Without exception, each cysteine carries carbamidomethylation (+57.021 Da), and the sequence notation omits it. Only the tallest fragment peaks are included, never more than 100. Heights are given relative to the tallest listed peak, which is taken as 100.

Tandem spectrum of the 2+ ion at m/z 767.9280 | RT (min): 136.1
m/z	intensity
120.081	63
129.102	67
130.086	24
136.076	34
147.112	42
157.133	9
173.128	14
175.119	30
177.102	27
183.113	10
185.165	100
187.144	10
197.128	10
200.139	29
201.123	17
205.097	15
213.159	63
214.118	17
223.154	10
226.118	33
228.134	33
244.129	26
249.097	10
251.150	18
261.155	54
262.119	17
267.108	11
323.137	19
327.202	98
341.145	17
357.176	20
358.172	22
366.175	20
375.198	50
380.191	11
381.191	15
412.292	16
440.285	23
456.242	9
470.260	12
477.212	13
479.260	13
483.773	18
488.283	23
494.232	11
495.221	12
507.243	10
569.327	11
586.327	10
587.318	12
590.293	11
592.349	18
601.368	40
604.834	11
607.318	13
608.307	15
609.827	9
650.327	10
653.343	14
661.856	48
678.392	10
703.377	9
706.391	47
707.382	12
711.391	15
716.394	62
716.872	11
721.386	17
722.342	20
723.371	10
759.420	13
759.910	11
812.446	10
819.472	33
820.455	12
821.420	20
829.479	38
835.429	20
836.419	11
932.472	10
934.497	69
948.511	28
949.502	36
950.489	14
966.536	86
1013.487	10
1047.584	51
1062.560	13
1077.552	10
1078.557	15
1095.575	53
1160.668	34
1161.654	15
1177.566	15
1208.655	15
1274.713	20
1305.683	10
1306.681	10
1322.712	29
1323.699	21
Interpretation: LVNLQ[Deamidated]HLDLLNNK (99%)
Modified residues: deamidation on Q5; Calculated mass: 1533.8515 Da; Mass error: -6.5 ppm; Share of listed intensity explained: 68%; Bond coverage: 12 of 12; From protein: Leucine-rich repeat-containing protein 59 (LRRC59, Q96AG4)
Fragment matches:
m/z 129.102: y1-H2O
m/z 130.086: y1-NH3
m/z 147.112: y1
m/z 185.165: a2
m/z 200.139: internal NL-CO
m/z 213.159: b2
m/z 214.118: internal VN
m/z 223.154: internal HL-CO
m/z 228.134: internal NL
m/z 244.129: y2-NH3
m/z 251.150: internal HL
m/z 261.155: y2
m/z 267.108: internal Q[Deamidated]H
m/z 327.202: b3
m/z 357.176: internal NLQ[Deamidated]
m/z 358.172: y3-NH3
m/z 366.175: internal HLD
m/z 375.198: y3
m/z 380.191: internal LQ[Deamidated]H
m/z 412.292: a4
m/z 440.285: b4
m/z 456.242: internal VNLQ[Deamidated]
m/z 479.260: internal HLDL
m/z 483.773: y8++
m/z 488.283: y4
m/z 494.232: internal NLQ[Deamidated]H
m/z 495.221: internal Q[Deamidated]HLD
m/z 569.327: b5
m/z 601.368: y5
m/z 604.834: y10++
m/z 653.343: y11-NH3++
m/z 661.856: y11++
m/z 678.392: a6
m/z 706.391: b6
m/z 711.391: y12++
m/z 716.394: y6
m/z 759.420: precursor-NH3++
m/z 812.446: y7-NH3
m/z 819.472: b7
m/z 829.479: y7
m/z 934.497: b8
m/z 949.502: y8-NH3
m/z 966.536: y8
m/z 1047.584: b9
m/z 1078.557: y9-NH3
m/z 1095.575: y9
m/z 1160.668: b10
m/z 1208.655: y10
m/z 1274.713: b11
m/z 1305.683: y11-NH3
m/z 1306.681: y11-NH3 M+1
m/z 1322.712: y11

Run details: In terms of species, the sample is from Homo sapiens. Sample details: run type: fraction series; strain: HEK293; material: cells; dose: 250 µg peptide; fraction: 06. Digestion protease: trypsin. Ion dissociation was performed by HCD.